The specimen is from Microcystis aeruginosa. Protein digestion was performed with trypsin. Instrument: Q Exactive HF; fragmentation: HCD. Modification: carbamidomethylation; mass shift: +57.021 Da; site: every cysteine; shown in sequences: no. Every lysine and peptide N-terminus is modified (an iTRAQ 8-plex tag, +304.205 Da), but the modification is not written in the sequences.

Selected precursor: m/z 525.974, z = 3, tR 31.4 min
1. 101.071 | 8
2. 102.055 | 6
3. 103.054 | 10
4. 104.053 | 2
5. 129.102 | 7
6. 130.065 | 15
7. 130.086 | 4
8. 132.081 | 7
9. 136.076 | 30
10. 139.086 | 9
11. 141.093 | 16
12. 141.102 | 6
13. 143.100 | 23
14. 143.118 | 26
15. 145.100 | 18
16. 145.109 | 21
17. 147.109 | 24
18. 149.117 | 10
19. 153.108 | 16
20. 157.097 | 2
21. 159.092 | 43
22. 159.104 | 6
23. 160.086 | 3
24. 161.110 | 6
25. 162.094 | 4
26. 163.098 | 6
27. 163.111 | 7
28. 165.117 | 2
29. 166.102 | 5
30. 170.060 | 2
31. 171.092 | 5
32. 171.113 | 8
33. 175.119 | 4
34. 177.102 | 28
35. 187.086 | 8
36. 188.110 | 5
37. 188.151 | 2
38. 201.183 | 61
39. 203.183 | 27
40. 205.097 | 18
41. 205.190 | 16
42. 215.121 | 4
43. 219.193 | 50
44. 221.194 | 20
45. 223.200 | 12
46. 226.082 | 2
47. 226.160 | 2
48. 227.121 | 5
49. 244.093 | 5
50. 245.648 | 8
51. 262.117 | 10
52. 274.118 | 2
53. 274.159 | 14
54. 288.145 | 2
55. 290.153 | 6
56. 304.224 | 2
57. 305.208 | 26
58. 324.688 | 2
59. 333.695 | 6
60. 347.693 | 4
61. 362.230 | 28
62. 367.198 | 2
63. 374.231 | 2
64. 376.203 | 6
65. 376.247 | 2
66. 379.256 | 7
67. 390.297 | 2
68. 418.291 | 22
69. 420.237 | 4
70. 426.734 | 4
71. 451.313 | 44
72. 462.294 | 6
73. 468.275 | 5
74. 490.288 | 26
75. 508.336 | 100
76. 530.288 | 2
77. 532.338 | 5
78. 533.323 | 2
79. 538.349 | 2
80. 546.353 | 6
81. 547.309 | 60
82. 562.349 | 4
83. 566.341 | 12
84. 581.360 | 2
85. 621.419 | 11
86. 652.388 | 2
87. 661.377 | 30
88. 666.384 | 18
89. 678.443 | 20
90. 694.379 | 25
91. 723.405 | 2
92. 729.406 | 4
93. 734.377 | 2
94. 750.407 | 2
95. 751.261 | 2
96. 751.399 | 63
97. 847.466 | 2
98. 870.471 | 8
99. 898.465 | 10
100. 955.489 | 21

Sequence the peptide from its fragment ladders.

At charge 3+, a precursor m/z of 525.974 gives a neutral mass of 1574.900 Da.

y series (read from the C-terminus; start 19.018, water plus a proton):
y1 451.313: +432.295 = K(+304.21)
y2 508.336: +57.023 = G
y3 621.419: +113.083 = L/I
y4 678.443: +57.024 = G
MH+ minus the last y ion: 897.46 = an open gap

b series | from N-terminus | start H+ (1.007):
b1 362.230: +361.223 = G with the terminal +304.21
b2 490.288: +128.058 = Q
b3 547.309: +57.021 = G
b4 694.379: +147.070 = F
b5 751.399: +57.020 = G
b6 898.465: +147.066 = F
b7 955.489: +57.024 = G
From the last b ion to the whole peptide (MH+ - H2O): 602.41 = an open gap

Spectrum assigned to GQGFGFGLGK (calc. 1574.903 Da). The mass differences alone cannot distinguish L from I.

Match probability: 99%
Peaks accounted for: 101.071 is Imm-Q, 226.160 is y1 2+, 262.117 is GFG internal, 305.208 is whole tag, 362.230 is b1, 451.313 is y1, 462.294 is a2, 490.288 is b2, 508.336 is y2, 530.288 is b3-NH3, 547.309 is b3, 621.419 is y3, 666.384 is a4, 678.443 is y4, 694.379 is b4, 723.405 is a5, 734.377 is b5-NH3, 751.399 is b5, 870.471 is a6, 898.465 is b6, 955.489 is b7